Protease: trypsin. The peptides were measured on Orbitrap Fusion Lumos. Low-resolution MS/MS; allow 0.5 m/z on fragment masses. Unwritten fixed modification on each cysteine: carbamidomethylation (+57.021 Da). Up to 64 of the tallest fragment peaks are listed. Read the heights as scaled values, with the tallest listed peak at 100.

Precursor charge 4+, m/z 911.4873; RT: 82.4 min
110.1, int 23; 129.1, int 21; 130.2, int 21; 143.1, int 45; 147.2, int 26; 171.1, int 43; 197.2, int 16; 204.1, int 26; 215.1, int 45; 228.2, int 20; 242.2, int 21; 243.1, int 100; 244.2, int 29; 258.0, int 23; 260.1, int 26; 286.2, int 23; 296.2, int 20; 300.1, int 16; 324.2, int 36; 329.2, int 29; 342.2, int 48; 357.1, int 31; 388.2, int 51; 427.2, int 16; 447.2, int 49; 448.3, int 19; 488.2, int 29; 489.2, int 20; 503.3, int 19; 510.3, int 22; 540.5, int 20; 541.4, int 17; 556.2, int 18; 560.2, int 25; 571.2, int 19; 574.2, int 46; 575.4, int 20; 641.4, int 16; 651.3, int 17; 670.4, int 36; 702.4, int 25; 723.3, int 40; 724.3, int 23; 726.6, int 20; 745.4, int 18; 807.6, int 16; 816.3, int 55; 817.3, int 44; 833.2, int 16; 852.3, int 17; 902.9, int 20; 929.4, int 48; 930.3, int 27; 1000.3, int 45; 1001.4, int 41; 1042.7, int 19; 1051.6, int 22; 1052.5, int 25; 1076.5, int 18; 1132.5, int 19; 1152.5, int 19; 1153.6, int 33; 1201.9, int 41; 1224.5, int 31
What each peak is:
147.2 y1+
260.1 y2+
388.2 y4+
503.3 y5+
574.2 y6+
817.3 y8+
1001.4 y10+
1153.6 y22++
171.1 b2+
228.2 b3+
357.1 b4+
540.5 b11++
641.4 b13++
726.6 b15++
129.1 y1-H2O+
242.2 y2-H2O+
243.1 y2-NH3+
1042.7 b21-H2O++
143.1 a2+
1051.6 b21++ or a11+
110.1 Imm-H
575.4 y6+ M+1
Leading candidate: VAGEALSRPVVSDGLVLIHTSNGQLQALNEADGAIK (90%)
Formula: C157H264N46O53
Precursor error: -4.8 ppm
Matched intensity: 39%
Backbone bonds with an ion: 14 of 35